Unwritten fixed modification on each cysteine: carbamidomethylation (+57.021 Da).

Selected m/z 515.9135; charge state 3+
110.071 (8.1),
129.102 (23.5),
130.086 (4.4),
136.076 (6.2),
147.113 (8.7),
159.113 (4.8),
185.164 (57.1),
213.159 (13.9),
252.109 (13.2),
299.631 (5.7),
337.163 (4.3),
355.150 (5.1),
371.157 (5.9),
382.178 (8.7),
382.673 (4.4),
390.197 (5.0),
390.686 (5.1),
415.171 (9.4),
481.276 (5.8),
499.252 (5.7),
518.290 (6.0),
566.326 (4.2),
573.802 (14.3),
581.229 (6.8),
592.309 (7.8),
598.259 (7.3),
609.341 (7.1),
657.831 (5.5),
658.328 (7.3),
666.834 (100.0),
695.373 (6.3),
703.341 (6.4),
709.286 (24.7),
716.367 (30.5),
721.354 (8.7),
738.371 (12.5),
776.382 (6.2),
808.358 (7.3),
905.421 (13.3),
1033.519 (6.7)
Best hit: AQHEDQVEQYK(carb)K
Match confidence: 0.90
Other possibilities: none close
Modified residues: carbamylation on K11; Precursor error: -2.1 ppm; Matched intensity: 29%; Backbone bonds with an ion: 7 of 11; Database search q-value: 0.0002; Observed mass: 1544.719 Da; Order taken from the database: A1-H3, E4-D5, Y10-K11
Peak assignments: imm. H 110.071; y1-18 129.102; y1-17 130.086; imm. Y 136.076; y1 147.113; b3 337.163; b6^2 355.150; y3 481.276; b5 581.229; y4-17 592.309; y4 609.341; b6 709.286; y5-17 721.354; y5 738.371; b7 808.358

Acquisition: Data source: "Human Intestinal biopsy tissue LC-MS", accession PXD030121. The sample was obtained from Homo sapiens. Recorded for this sample: material: colon biopsy tissue; clinical group: severe ulcerative colitis; treatment: none (no infliximab history). The protease used was trypsin. The instrument was Orbitrap Exploris 480, and the fragmentation method was HCD.